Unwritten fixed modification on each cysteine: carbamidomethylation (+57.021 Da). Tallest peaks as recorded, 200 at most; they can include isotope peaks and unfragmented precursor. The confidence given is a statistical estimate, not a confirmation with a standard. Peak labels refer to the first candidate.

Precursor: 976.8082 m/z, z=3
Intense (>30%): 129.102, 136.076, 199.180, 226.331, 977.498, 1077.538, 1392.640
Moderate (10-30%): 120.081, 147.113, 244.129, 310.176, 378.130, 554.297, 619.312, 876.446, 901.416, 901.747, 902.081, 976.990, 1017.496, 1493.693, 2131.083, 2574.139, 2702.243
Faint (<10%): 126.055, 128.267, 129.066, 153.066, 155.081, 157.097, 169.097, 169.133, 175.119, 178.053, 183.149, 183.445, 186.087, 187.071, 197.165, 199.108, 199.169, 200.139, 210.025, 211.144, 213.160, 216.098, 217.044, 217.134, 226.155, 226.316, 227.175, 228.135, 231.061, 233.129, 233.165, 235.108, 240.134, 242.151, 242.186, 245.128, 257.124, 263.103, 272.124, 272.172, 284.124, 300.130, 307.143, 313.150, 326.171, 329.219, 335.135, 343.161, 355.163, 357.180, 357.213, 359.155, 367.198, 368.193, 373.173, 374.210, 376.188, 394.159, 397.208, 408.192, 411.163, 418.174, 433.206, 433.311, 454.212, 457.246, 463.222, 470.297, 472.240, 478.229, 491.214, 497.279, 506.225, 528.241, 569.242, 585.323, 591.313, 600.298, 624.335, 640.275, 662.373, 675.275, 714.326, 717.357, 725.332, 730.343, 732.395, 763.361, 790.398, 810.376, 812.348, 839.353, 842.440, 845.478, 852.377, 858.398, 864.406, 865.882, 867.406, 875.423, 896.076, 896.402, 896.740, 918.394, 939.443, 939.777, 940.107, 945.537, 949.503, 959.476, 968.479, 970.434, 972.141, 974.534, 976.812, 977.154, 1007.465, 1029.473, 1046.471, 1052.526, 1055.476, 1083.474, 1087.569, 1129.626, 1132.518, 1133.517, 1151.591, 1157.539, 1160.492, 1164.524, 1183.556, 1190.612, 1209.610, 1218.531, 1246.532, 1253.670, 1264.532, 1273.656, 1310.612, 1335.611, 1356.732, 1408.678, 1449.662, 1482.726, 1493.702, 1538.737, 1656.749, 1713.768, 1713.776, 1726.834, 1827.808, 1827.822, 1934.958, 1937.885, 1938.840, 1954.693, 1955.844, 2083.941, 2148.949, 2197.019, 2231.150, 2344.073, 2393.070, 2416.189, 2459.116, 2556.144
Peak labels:
m/z 147.113: y_1
m/z 310.176: y_2
m/z 457.246: y_3
m/z 554.297: y_4
m/z 714.326: y_5
m/z 1017.496: y_7
m/z 1132.518: y_8
m/z 1392.640: y_10
m/z 1493.693: y_11
m/z 1656.749: y_12
m/z 1713.776: y_13
m/z 1827.822: y_14
m/z 2083.941: y_16
m/z 2197.019: y_17
m/z 2344.073: y_18
m/z 2459.116: y_19
m/z 2574.139: y_20
m/z 2702.243: y_21
m/z 901.416: y_21(3+)
m/z 227.175: b_2
m/z 470.297: b_4
m/z 585.323: b_5
m/z 732.395: b_6
m/z 845.478: b_7
m/z 129.102: y_1-H2O
m/z 1937.885: y_15-H2O
m/z 1938.840: y_15-NH3
m/z 2556.144: y_20-H2O
m/z 169.133: b_3-H2O(2+)
m/z 199.180: a_2
m/z 300.130: int(QNG)
m/z 335.135: int(NGY)
m/z 357.213: int(IKD)
m/z 359.155: int(KDD)
m/z 376.188: int(DFL)
m/z 378.130: int(DDF)
m/z 408.192: int(PFY)
m/z 472.240: int(IKDD)
m/z 491.214: int(DDFL)
m/z 506.225: int(KDDF)
m/z 839.353: int(PYDRFC)
m/z 120.081: imm. F
m/z 136.076: imm. Y
m/z 901.747: y_21(3+) isotope
m/z 902.081: y_21(3+) 2nd isotope
Possible peptides:
* LIKDDFLQQNGYTPYDRFCPFYK - 99%
Calculated monoisotopic mass: 2927.3953 Da | Bond coverage: 18 of 22 | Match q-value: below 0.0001 | From protein: V-type proton ATPase catalytic subunit A (Atp6v1a, A0A1W2Q641) | Location: 560-582 | Organism: Rattus norvegicus | Observed mass: 2927.403 Da | Order not fixed by the main ion series: P14-Y15, R17-F18
Further peaks fit a co-eluting peptide: NLDKEYLPIGGLADFCK, 2+, precursor 976.99. Ions: b_2 228.135, y_2 307.143, b_3 343.161, y_3 454.212, y_4 569.242, b_5 600.298, y_5 640.275, b_6 763.361, y_7 810.376, y_8 867.406, b_7 876.446, y_10 1077.538, y_13 1482.726

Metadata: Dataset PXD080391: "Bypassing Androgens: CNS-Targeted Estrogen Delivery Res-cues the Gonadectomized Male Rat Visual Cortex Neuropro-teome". This one is from Rattus norvegicus. Experimental condition: strain: Brown Norway; material: visual cortex; treatment: orchiectomy. Digested with trypsin. Instrument | Orbitrap Exploris 480.